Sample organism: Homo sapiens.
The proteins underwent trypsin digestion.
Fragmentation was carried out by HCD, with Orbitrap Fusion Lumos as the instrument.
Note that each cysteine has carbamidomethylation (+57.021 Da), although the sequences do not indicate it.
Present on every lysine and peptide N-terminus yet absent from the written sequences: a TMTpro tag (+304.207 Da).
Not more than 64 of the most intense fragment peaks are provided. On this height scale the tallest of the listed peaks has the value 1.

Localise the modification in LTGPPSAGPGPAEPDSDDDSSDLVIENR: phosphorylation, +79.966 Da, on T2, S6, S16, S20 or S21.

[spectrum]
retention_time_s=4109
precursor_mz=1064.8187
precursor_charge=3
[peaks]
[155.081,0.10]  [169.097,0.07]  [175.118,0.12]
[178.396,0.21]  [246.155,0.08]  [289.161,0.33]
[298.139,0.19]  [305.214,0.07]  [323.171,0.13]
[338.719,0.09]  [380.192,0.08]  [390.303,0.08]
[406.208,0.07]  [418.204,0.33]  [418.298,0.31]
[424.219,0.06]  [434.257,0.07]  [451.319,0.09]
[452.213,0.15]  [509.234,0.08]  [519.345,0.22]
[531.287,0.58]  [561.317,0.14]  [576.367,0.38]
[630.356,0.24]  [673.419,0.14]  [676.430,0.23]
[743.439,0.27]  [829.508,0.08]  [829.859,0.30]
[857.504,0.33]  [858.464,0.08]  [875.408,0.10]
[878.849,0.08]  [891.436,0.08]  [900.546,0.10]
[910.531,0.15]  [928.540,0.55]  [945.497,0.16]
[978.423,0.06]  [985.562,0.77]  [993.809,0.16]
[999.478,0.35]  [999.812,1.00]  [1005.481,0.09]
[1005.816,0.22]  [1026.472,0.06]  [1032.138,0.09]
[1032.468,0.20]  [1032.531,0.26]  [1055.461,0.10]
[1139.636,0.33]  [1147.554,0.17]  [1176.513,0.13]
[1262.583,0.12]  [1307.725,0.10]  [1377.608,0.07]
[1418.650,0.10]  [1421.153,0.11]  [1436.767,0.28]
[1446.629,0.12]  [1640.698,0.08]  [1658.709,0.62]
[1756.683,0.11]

Modification at S16 explains y9+ at 1032.531, y10+ at 1147.554 and y11+ at 1262.583; modification at S20 does not. ion(s): y8+ at 945.497, y9+ at 1032.531 and y10+ at 1147.554 | fits: S16 | does not fit: S21. b7+ at 928.540, b8+ at 985.562 and b10+ at 1139.636: consistent with S16, not with S6. It is on S16, making the peptide LTGPPSAGPGPAEPDS[+79.9663]DDDSSDLVIENR.

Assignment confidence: near certain
Fragment ions: 155.081: internal-GP, 169.097: internal-PA, 175.118: y1+, 289.161: y2+, 298.139: internal-PAE, 305.214: tag ion, 323.171: internal-PGPA, 390.303: a1+, 418.204: y3+, 418.298: b1+, 452.213: internal-PGPAE, 519.345: b2+, 531.287: y4+, 576.367: b3+, 630.356: y5+, 673.419: b4+, 743.439: y6+, 829.508: a6+, 829.859: y15-H3PO4++, 857.504: b6+, 858.464: y7+, 878.849: y15++, 900.546: a7+, 910.531: b7-H2O+, 928.540: b7+, 945.497: y8+, 978.423: y18-H3PO4++, 985.562: b8+, 1032.531: y9+, 1055.461: y20-H3PO4++, 1139.636: b10+, 1147.554: y10+, 1262.583: y11+, 1307.725: b12+, 1377.608: y12+, 1436.767: b13+, 1446.629: y13-H3PO4+, 1658.709: y15-H3PO4+, 1756.683: y15+